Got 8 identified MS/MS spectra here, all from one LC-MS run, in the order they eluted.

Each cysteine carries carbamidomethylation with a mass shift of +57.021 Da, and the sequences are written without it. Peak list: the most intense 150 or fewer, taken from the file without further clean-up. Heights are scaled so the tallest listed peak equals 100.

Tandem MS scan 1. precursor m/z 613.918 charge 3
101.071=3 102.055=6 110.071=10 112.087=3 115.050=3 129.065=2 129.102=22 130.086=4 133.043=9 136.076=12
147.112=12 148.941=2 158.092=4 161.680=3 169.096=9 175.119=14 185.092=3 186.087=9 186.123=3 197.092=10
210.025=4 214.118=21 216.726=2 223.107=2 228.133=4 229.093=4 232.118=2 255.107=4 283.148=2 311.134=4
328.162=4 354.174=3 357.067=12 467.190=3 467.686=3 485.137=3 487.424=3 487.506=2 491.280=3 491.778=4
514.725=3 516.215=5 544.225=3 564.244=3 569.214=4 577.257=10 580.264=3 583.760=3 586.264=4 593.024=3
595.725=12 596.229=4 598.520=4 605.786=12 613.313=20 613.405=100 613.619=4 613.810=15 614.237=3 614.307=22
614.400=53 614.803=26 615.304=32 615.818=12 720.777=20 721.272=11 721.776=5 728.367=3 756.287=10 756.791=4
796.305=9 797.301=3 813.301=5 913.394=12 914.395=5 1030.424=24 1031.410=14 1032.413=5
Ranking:
1. VNNASYCPHCGEESSK selected as M+1 | 90%
Monoisotopic mass: 1837.7359 Da
From protein: Histone-lysine N-methyltransferase EHMT1 (EHMT1, Q9H9B1)
Annotation: 102.055 E immonium, 110.071 H immonium, 129.102 y1-H2O, 130.086 y1-NH3, 133.043 C(cam) immonium, 136.076 Y immonium, 147.112 y1, 186.123 a2, 197.092 b2-NH3, 214.118 b2, 311.134 b3-NH3, 328.162 b3, 467.190 y8++, 595.725 y10++, 596.229 y10++ isotope, 720.777 y12++, 721.272 y12++ isotope, 721.776 y12++ 2nd isotope, 756.287 y13++, 756.791 y13++ isotope, 796.305 y7, 797.301 y7 isotope, 1030.424 y9

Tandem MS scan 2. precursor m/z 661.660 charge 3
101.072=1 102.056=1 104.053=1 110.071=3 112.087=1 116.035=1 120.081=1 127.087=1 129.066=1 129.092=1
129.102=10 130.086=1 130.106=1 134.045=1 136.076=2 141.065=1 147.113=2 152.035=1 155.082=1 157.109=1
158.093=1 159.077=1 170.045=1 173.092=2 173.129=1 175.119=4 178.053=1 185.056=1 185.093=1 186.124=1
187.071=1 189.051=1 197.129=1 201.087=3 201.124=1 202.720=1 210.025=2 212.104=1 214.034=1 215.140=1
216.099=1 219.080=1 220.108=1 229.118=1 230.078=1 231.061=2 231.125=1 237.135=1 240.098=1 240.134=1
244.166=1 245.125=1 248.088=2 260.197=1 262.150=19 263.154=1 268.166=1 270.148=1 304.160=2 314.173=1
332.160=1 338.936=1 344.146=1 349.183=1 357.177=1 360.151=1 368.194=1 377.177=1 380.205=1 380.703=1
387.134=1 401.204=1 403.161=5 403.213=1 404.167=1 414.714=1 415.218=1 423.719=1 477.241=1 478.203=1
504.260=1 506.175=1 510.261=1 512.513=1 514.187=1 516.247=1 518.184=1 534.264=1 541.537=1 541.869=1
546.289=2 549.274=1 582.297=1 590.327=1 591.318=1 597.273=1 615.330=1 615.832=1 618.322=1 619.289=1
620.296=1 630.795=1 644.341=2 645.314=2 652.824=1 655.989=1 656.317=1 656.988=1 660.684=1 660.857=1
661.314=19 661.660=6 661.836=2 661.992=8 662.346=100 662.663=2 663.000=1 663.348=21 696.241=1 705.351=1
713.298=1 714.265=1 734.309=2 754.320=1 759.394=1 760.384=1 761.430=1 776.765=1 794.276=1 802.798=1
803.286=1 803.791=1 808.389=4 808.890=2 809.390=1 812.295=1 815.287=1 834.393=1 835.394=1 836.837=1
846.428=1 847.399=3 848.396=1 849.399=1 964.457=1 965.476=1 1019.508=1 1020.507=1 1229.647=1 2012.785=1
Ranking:
1. [Gln->pyro-Glu]-QQKPCEPIGKEDLQSSR | 99%
Monoisotopic mass: 1981.9527 Da
From protein: Endoplasmic reticulum membrane adapter protein XK (XK, P51811)
Annotation: 101.072 Q immonium, 102.056 E immonium, 112.087 R-NH3 immonium, 157.109 y1-H2O, 158.093 y1-NH3, 175.119 y1, 212.104 a2, 240.098 b2, 245.125 y2-NH3, 262.150 y2, 263.154 y2 isotope, 268.166 int(PIG), 332.160 y3-NH3, 349.183 y3, 357.177 int(DLQ), 368.194 b3, 387.134 int(PCE), 477.241 y4, 510.261 y9++, 590.327 y5, 597.273 int(PCEPI), 615.330 y11++, 615.832 y11++ isotope, 655.989 precursor-NH3+++, 656.317 precursor-NH3+++ isotope, 661.660 precursor+++, 661.992 precursor+++ isotope, 705.351 y6, 754.320 b6, 808.389 y14++, 808.890 y14++ isotope, 809.390 y14++ 2nd isotope, 834.393 y7, 835.394 y7 isotope, 964.457 b8, 1019.508 y9, 1020.507 y9 isotope, 1229.647 y11

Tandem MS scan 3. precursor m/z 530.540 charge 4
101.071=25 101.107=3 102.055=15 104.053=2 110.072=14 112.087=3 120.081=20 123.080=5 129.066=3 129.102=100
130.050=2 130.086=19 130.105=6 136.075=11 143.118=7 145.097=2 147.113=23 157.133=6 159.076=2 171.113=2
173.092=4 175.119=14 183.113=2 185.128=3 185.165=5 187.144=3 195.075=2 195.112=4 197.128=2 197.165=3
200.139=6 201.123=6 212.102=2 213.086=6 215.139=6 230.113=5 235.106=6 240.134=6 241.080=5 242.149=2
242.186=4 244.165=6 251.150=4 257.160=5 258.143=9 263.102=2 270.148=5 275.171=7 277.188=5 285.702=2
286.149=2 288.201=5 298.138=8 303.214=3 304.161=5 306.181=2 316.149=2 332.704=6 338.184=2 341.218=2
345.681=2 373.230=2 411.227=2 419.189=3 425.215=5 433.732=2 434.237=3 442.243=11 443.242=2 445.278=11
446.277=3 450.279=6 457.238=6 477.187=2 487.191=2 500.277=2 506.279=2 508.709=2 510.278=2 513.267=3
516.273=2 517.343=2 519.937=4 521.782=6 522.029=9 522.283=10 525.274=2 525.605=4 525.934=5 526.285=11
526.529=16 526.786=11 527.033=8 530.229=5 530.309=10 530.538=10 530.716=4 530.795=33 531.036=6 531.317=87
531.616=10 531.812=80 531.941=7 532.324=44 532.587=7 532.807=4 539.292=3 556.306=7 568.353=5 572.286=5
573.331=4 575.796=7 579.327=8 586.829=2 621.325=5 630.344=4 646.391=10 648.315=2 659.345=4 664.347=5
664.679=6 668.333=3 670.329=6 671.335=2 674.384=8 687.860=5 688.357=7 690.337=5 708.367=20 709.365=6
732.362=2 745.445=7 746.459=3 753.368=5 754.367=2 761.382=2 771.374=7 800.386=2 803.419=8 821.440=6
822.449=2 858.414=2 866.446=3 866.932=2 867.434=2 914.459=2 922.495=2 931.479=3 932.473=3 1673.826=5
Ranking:
1. KLKEVM[Oxidation]DSLKQETQGLQK | 99%
Monoisotopic mass: 2118.1355 Da
From protein: Structural maintenance of chromosomes protein 4 (SMC4, Q9NTJ3)
Annotation: 101.071 Q immonium, 101.107 a1, 102.055 E immonium, 104.053 M immonium, 129.102 y1-H2O, 130.086 y1-NH3, 130.105 y1-H2O isotope, 147.113 y1, 200.139 b5+++, 242.186 b2, 257.160 y2-H2O, 258.143 y2-NH3, 275.171 y2, 298.138 int(DSL-H2O), 316.149 int(DSL), 445.278 y4, 446.277 y4 isotope, 457.238 y8-H2O++, 516.273 b13+++, 521.782 b9-H2O++, 522.283 b9-NH3++, 526.285 precursor-NH3++++, 530.538 precursor++++, 556.306 y5-NH3, 573.331 y5, 586.829 y10++, 630.344 y11++, 664.347 y17+++, 664.679 y17+++ isotope, 674.384 y6, 687.860 y12++, 688.357 y12++ isotope, 761.382 y13++, 803.419 y7, 866.446 b15++, 866.932 y15-NH3++, 867.434 y15-NH3++ isotope, 914.459 y8-NH3, 931.479 y8

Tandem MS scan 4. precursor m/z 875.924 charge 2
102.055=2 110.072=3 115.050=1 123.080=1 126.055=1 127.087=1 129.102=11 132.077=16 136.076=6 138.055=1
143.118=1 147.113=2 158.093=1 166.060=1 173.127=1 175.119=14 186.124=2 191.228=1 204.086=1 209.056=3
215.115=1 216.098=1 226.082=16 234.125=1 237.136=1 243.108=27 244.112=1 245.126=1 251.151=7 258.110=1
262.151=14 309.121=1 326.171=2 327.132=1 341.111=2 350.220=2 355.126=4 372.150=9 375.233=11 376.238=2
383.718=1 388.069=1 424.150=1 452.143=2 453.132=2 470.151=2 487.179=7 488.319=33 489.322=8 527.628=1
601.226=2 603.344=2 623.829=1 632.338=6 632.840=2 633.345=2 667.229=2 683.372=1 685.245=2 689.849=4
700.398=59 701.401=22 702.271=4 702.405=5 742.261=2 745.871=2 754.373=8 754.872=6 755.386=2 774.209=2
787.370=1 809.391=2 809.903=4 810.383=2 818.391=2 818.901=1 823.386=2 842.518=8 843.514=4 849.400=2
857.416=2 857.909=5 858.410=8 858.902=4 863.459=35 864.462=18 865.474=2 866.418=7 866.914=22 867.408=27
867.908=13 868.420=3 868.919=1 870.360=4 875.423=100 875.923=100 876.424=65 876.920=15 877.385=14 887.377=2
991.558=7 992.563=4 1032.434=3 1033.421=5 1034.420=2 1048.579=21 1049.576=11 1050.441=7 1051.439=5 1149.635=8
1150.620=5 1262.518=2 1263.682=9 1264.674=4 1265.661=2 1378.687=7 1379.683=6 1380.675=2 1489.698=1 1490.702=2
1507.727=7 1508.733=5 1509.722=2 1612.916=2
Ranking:
1. NQEDNTGKYPDIISR selected as M+1 | 90%
Monoisotopic mass: 1748.8329 Da
From protein: DNA ligase 1 (LIG1, P18858)
Annotation: 102.055 E immonium, 136.076 Y immonium, 158.093 y1-NH3, 175.119 y1, 186.124 int(GK), 215.115 a2, 216.098 int(NT), 226.082 b2-NH3, 243.108 b2, 244.112 b2 isotope, 245.126 y2-NH3, 258.110 int(QE), 262.151 y2, 326.171 int(PDI), 355.126 b3-NH3, 372.150 b3, 375.233 y3, 376.238 y3 isotope, 470.151 b4-NH3, 487.179 b4, 488.319 y4, 489.322 y4 isotope, 601.226 b5, 603.344 y5, 623.829 y11-NH3++, 632.338 y11++, 632.840 y11++ isotope, 633.345 y11++ 2nd isotope, 683.372 y6-NH3, 685.245 b6-NH3, 689.849 y12++, 700.398 y6, 701.401 y6 isotope, 702.271 b6, 702.405 y6 2nd isotope, 742.261 b7-NH3, 754.373 y13++, 754.872 y13++ isotope, 809.391 y14-H2O++, 818.391 y14++, 863.459 y7, 864.462 y7 isotope, 866.418 precursor-H2O++, 866.914 precursor-NH3++, 867.408 precursor-NH3++ isotope, 867.908 precursor-NH3++ 2nd isotope, 870.360 b8-NH3, 875.423 precursor++, 875.923 precursor++ isotope, 876.424 precursor++ 2nd isotope, 876.920 precursor++ 3rd isotope, 887.377 b8, 991.558 y8, 992.563 y8 isotope, 1032.434 b9-H2O, 1033.421 b9-NH3, 1034.420 b9-NH3 isotope, 1048.579 y9, 1049.576 y9 isotope, 1050.441 b9, 1051.439 b9 isotope, 1149.635 y10, 1262.518 b11, 1263.682 y11, 1378.687 y12, 1379.683 y12 isotope, 1380.675 y12 2nd isotope, 1490.702 y13-NH3, 1507.727 y13, 1508.733 y13 isotope

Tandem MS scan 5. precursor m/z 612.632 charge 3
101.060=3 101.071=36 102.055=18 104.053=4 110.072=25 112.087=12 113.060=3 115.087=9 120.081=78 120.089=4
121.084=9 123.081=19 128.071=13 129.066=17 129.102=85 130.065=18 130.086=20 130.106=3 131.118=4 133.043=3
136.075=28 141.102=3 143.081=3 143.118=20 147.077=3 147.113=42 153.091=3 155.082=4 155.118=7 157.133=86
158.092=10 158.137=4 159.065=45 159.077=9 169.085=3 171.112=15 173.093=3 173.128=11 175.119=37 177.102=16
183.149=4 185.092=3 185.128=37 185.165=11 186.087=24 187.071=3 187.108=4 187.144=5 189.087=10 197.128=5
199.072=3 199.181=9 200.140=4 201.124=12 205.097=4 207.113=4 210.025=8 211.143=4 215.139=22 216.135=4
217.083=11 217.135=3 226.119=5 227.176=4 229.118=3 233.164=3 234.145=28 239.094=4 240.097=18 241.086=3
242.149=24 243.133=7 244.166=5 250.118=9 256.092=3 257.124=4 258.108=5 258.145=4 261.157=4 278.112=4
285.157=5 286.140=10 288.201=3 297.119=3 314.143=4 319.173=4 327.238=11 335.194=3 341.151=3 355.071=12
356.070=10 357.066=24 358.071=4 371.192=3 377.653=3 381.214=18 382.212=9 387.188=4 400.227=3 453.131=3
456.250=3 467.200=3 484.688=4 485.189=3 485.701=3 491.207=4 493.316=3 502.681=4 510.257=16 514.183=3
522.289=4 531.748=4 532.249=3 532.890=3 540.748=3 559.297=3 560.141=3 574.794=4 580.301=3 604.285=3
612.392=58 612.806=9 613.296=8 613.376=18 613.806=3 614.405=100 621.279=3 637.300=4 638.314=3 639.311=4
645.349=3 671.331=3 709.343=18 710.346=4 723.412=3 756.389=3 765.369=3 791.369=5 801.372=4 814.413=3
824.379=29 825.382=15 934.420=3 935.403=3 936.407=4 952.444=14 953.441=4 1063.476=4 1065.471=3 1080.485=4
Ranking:
1. ALGLDTGQQQDAQEFSK | 99%
Monoisotopic mass: 1834.8697 Da
From protein: Ubiquitin carboxyl-terminal hydrolase 48 (USP48, Q86UV5)
Annotation: 101.071 Q immonium, 102.055 E immonium, 120.081 F immonium, 121.084 F immonium isotope, 129.102 y1-H2O, 130.086 y1-NH3, 130.106 y1-H2O isotope, 147.113 y1, 157.133 a2, 158.137 a2 isotope, 185.128 b2, 216.135 y2-H2O, 234.145 y2, 242.149 b3, 286.140 int(GLD), 314.143 int(GQQ), 381.214 y3, 387.188 int(GLDT), 510.257 y4, 531.748 y9-H2O++, 532.249 y14+++, 540.748 y9++, 638.314 y5, 709.343 y6, 710.346 y6 isotope, 756.389 b8, 824.379 y7, 825.382 y7 isotope, 934.420 y8-H2O, 935.403 y8-NH3, 952.444 y8, 953.441 y8 isotope, 1063.476 y9-NH3, 1080.485 y9

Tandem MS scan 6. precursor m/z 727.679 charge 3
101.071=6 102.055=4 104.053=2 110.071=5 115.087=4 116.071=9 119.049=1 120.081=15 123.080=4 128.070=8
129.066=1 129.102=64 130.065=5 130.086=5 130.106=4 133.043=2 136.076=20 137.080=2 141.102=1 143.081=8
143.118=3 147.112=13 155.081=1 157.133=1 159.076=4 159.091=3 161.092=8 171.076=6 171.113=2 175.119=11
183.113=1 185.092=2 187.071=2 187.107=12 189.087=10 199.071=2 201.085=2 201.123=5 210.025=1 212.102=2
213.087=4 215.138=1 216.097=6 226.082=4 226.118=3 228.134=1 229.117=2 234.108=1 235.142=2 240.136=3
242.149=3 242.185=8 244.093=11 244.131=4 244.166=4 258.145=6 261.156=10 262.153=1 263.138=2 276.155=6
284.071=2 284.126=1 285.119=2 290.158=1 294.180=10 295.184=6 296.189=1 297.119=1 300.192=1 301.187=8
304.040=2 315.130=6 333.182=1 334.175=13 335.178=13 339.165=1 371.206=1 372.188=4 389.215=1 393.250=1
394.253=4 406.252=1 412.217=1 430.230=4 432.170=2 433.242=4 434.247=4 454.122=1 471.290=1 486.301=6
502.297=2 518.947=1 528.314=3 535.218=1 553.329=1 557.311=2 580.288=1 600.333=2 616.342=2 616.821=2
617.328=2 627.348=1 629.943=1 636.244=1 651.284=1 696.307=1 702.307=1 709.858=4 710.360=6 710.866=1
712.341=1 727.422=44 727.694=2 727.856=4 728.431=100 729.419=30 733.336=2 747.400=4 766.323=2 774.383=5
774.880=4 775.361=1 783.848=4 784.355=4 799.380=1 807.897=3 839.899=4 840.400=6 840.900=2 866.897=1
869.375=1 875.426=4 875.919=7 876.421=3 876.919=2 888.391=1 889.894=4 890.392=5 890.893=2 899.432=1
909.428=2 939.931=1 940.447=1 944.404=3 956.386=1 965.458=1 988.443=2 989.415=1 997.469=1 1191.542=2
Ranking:
1. STNEAMEWM[Oxidation]NNKLNLQNK | 90%
Monoisotopic mass: 2179.9990 Da
From protein: Heat shock 70 kDa protein 4 (HSPA4, P34932)
Annotation: 101.071 Q immonium, 102.055 E immonium, 104.053 M immonium, 129.102 y1-H2O, 130.086 y1-NH3, 130.106 y1-H2O isotope, 147.112 y1, 159.091 W immonium, 161.092 a2, 171.076 b2-H2O, 189.087 b2, 244.131 y2-NH3, 261.156 y2, 285.119 b3-H2O, 297.119 int(NEA-H2O), 315.130 int(NEA), 372.188 y3-NH3, 389.215 y3, 432.170 b4, 502.297 y4, 616.342 y5, 616.821 y10++, 617.328 y10++ isotope, 709.858 y11++, 710.360 y11++ isotope, 710.866 y11++ 2nd isotope, 729.419 y6, 774.383 y12++, 774.880 y12++ isotope, 839.899 y13++, 840.400 y13++ isotope, 840.900 y13++ 2nd isotope, 866.897 y14-NH3++, 875.426 y14++, 875.919 y14++ isotope, 876.421 y14++ 2nd isotope, 876.919 y14++ 3rd isotope, 888.391 b15-NH3++, 939.931 y15++, 988.443 y16-NH3++

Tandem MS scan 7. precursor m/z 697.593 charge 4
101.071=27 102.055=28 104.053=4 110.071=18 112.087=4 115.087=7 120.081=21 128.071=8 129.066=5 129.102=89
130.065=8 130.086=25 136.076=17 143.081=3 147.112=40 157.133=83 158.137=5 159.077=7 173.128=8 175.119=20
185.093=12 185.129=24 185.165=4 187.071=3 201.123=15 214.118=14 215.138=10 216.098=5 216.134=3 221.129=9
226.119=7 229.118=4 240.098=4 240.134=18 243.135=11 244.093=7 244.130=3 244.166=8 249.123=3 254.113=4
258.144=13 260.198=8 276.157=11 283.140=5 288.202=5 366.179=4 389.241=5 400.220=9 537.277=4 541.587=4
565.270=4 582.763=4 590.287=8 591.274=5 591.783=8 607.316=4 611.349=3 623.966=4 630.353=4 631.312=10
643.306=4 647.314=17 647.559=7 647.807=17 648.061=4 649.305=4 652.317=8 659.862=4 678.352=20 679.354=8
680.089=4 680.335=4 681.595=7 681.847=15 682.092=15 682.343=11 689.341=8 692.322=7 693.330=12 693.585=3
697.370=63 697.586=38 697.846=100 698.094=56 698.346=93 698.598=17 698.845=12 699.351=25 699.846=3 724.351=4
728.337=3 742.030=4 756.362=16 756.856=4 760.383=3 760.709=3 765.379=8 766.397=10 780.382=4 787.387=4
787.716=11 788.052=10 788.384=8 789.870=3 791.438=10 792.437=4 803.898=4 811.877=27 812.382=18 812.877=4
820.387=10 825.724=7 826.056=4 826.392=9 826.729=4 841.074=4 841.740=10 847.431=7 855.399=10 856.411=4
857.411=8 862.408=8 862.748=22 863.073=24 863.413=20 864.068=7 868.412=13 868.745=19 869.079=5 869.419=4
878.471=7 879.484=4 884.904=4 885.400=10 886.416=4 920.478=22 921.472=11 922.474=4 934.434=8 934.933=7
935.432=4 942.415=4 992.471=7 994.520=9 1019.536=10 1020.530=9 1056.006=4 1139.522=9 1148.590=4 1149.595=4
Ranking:
1. AIQDHLLEVEQSKDQM[Oxidation]EKEMLEK | 85%
2. AIQDHLLEVEQSKDQMEKEM[Oxidation]LEK | 10%
Monoisotopic mass: 2786.3466 Da
From protein: Nucleoprotein TPR (TPR, P12270)
Annotation, assuming the first: 101.071 Q immonium, 102.055 E immonium, 104.053 M immonium, 110.071 H immonium, 129.102 y1-H2O, 130.065 y2-NH3++, 130.086 y1-NH3, 147.112 y1, 157.133 a2, 158.137 a2 isotope, 185.129 b2, 258.144 y2-H2O, 276.157 y2, 283.140 b5++, 366.179 int(DHL), 389.241 y3, 537.277 a5, 565.270 b5, 582.763 y9-NH3++, 591.274 y9++, 631.312 y5-H2O, 678.352 b6, 679.354 b6 isotope, 681.595 precursor-CH4SO++++, 681.847 precursor-CH4SO++++ isotope, 682.092 precursor-CH4SO++++ 2nd isotope, 682.343 precursor-CH4SO++++ 3rd isotope, 693.330 precursor-NH3++++, 693.585 precursor-NH3++++ isotope, 724.351 y12-CH4SO++, 756.362 y12++, 760.383 y6-NH3, 787.387 y19+++, 787.716 y19+++ isotope, 788.052 y19+++ 2nd isotope, 788.384 y13-CH4SO++, 791.438 b7, 792.437 b7 isotope, 803.898 b14++, 811.877 y13-NH3++, 812.382 y13-NH3++ isotope, 812.877 y13-NH3++ 2nd isotope, 820.387 y13++, 825.724 y20+++, 826.056 y20+++ isotope, 826.392 y20+++ 2nd isotope, 826.729 y20+++ 3rd isotope, 868.412 y21+++, 868.745 y21+++ isotope, 869.079 y21+++ 2nd isotope, 869.419 y21+++ 3rd isotope, 884.904 y14++, 920.478 b8, 934.434 y15++, 934.933 y15++ isotope, 935.432 y15++ 2nd isotope, 1019.536 b9, 1148.590 b10, 1149.595 b10 isotope

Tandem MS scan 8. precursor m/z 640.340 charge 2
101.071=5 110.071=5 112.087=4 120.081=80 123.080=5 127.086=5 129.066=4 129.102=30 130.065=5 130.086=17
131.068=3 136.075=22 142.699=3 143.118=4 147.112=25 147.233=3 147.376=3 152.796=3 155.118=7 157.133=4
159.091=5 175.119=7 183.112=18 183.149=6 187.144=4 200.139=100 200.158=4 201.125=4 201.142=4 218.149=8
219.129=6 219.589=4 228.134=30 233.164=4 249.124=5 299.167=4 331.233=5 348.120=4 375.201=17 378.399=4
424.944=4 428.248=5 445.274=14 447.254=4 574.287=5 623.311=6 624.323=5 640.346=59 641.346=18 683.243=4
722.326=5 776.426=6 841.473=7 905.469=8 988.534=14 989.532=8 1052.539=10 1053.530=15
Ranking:
1. NLFEM[Oxidation]AINLAK | 99%
Monoisotopic mass: 1278.6642 Da
From protein: Vacuolar protein sorting-associated protein 11 homolog (VPS11, Q9H270)
Annotation: 120.081 F immonium, 129.102 y1-H2O, 130.086 y1-NH3, 147.112 y1, 200.139 a2, 201.125 y2-NH3, 201.142 a2 isotope, 218.149 y2, 228.134 b2, 331.233 y3, 348.120 int(EM[Oxidation]A), 375.201 b3, 428.248 y4-NH3, 445.274 y4, 776.426 y7, 841.473 y8-CH4SO, 905.469 y8, 1052.539 y9

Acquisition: Sample: Homo sapiens. The sample was digested using trypsin. Method used for fragmentation: HCD.